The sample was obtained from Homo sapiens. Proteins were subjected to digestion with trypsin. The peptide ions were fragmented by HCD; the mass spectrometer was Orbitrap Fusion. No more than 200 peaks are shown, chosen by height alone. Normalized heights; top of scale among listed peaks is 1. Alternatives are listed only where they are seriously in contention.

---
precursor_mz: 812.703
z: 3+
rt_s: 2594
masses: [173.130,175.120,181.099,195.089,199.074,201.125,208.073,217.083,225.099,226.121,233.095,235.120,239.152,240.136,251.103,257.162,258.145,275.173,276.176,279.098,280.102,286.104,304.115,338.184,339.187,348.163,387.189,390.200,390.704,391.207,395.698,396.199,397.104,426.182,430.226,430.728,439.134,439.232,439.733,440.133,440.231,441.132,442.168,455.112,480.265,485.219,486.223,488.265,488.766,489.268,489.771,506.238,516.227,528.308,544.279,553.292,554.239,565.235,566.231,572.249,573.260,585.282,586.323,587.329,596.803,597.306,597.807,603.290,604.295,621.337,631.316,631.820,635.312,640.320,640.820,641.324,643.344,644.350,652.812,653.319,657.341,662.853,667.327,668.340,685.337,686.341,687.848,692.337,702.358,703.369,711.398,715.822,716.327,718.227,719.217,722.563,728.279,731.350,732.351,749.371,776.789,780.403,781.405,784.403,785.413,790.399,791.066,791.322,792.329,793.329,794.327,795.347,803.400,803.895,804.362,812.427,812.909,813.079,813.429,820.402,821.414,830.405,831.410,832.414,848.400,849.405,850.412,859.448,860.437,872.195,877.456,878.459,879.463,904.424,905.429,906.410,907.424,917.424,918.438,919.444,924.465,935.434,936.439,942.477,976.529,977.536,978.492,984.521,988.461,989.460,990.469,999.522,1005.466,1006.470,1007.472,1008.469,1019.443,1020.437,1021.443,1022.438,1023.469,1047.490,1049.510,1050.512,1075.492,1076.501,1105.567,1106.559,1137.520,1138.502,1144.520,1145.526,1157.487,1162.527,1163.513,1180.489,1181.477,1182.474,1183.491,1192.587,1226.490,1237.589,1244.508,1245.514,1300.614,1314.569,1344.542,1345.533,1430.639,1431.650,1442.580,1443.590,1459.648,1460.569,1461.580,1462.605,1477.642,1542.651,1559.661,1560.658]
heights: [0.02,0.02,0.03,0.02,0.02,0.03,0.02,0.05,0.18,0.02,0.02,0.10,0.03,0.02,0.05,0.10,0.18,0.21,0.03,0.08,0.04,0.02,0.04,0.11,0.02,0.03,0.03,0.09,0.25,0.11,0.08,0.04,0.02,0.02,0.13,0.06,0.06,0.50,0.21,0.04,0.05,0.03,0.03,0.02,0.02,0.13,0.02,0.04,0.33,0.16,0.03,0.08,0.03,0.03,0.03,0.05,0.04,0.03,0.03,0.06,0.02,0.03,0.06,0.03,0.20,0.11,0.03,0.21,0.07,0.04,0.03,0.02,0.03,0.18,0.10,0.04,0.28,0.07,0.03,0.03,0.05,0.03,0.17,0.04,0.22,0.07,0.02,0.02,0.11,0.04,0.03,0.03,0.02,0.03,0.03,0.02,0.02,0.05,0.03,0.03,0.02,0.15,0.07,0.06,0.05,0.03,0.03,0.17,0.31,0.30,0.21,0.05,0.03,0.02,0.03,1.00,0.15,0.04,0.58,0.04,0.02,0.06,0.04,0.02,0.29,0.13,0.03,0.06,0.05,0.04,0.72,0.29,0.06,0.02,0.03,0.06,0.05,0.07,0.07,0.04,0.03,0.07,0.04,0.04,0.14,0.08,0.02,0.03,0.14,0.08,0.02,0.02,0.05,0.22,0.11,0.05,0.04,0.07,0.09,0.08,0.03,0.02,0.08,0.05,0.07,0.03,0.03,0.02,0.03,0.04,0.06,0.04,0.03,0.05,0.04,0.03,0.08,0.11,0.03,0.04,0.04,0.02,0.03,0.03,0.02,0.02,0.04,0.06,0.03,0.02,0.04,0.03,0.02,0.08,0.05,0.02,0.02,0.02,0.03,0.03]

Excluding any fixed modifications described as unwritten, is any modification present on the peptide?
Yes, the peptide is modified: oxidation on M4 and trioxidation on C10.

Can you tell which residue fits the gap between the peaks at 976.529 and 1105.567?
The gap amounts to 129.038; the matching residue is glutamate (E) at residue mass 129.043.

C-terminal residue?
Residue: lysine (K).

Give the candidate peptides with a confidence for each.
SHLM(+15.99)SLYSAC(+47.98)SSEVPHGPVDQK - fairly high, 90%

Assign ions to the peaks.
173.13 (SL-CO internal) | 195.09 (HG internal) | 199.07 (SE-H2O internal) | 201.13 (SL internal) | 217.08 (SE internal) | 225.10 (b2) | 233.10 (YS-H2O internal) | 235.12 (PH internal) | 251.10 (YS internal) | 257.16 (y2-H2O) | 258.15 (y2-NH3) | 275.17 (y2) | 276.18 (y2 isotope) | 286.10 (SSE-H2O internal) | 304.12 (SSE internal) | 338.18 (b3) | 339.19 (b3 isotope) | 348.16 (LM(+15.99)S internal) | 390.20 (y3) | 390.70 (y7 2+) | 391.21 (y7 2+ isotope) | 397.10 (SAC(+47.98)S internal) | 430.23 (y8-H2O 2+) | 430.73 (y8-H2O 2+ isotope) | 439.23 (y8 2+) | 439.73 (y8 2+ isotope) | 440.23 (y8 2+ 2nd isotope) | 455.11 (C(+47.98)SSE internal) | 485.22 (b4) | 486.22 (b4 isotope) | 488.27 (PHGPV internal) | 488.77 (y9 2+) | 489.27 (y9 2+ isotope) | 489.77 (y9 2+ 2nd isotope) | 544.28 (y10-H2O 2+) | 553.29 (y10 2+) | 554.24 (b5-H2O) | 572.25 (b5) | 586.32 (y5) | 587.33 (y5 isotope) | 596.80 (y11 2+) | 597.31 (y11 2+ isotope) | 597.81 (y11 2+ 2nd isotope) | 603.29 (PHGPVD internal) | 604.30 (PHGPVD internal isotope) | 621.34 (b6-CH4SO) | 631.32 (y12-H2O 2+) | 631.82 (y12-H2O 2+ isotope) | 640.32 (y12 2+) | 640.82 (y12 2+ isotope) | 641.32 (y12 2+ 2nd isotope) | 643.34 (y6) | 644.35 (y6 isotope) | 657.34 (a6) | 667.33 (b6-H2O) | 685.34 (b6) | 686.34 (b6 isotope) | 715.82 (y13 2+) | 716.33 (y13 2+ isotope) | 780.40 (y7) | 781.41 (y7 isotope) | 784.40 (b7-CH4SO) | 785.41 (b7-CH4SO isotope) | 820.40 (a7) | 848.40 (b7) | 849.41 (b7 isotope) | 850.41 (b7 2nd isotope) | 859.45 (y8-H2O) | 860.44 (y8-NH3) | 877.46 (y8) | 878.46 (y8 isotope) | 879.46 (y8 2nd isotope) | 917.42 (b8-H2O) | 935.43 (b8) | 936.44 (b8 isotope) | 942.48 (b9-CH4SO) | 976.53 (y9) | 977.54 (y9 isotope) | 988.46 (b9-H2O) | 989.46 (b9-H2O isotope) | 990.47 (b9-H2O 2nd isotope) | 1006.47 (b9) | 1007.47 (b9 isotope) | 1008.47 (b9 2nd isotope) | 1105.57 (y10) | 1226.49 (b11-H2O) | 1244.51 (b11) | 1245.51 (b11 isotope) | 1430.64 (y13) | 1431.65 (y13 isotope) | 1460.57 (b13) | 1461.58 (b13 isotope)

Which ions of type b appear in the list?
b2, b3, b4, b5, b6, b7, b8, b9, b11 and b13.